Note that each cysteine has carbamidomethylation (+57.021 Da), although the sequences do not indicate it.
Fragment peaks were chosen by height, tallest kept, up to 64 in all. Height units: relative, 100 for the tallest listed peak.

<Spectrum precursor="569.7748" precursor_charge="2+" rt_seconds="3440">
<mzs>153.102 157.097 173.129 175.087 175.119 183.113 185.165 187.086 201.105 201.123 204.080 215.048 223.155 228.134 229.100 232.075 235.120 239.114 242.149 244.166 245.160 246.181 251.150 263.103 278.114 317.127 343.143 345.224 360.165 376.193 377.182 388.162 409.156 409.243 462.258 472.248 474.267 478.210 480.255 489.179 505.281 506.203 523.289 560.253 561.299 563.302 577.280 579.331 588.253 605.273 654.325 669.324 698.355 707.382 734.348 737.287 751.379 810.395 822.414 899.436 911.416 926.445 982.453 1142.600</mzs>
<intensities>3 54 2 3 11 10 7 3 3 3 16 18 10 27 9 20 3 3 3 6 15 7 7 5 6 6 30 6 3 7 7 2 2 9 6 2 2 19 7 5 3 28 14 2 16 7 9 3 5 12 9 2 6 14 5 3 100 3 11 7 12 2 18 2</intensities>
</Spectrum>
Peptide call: GVACPMNYVK (very strong, 99%)
Mods: only the fixed ones; Molecular formula: C49H79N13O14S2; Monoisotopic mass: 1137.5311 Da; Mass error: +3.5 ppm; Share of listed intensity explained: 52%; Cleavages seen: 7 of 9; Observed mass: 1137.535 Da; Residues the ladder does not order: G1-V2, V9-K10
Peak identities:
y(6): 751.379
b(2): 157.097
internal-PMN: 343.143
internal-PMNY: 506.203
b(3): 228.134
y(8): 982.453
y(4): 523.289
internal-PMNYV: 605.273
y(7): 911.416
y(3): 409.243
y(5): 654.325
y(6)++: 376.193
y(2): 246.181
internal-NYV: 377.182
y(6)-NH3: 734.348
b(4): 388.162
internal-MNY: 409.156

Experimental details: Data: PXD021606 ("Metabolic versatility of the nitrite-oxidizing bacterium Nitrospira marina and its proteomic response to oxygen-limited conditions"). In terms of species, the sample is from Nitrospira marina Nb-295. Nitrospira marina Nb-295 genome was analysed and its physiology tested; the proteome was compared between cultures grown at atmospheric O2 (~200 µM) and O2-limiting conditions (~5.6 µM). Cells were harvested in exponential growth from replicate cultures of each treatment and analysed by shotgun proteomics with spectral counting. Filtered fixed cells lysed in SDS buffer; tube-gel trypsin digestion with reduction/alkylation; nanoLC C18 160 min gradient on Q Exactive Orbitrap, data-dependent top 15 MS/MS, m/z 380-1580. Conditions of this sample: strain: Nb-295; material: cells. The peptides come from proteins digested with trypsin. Data acquired on Q Exactive.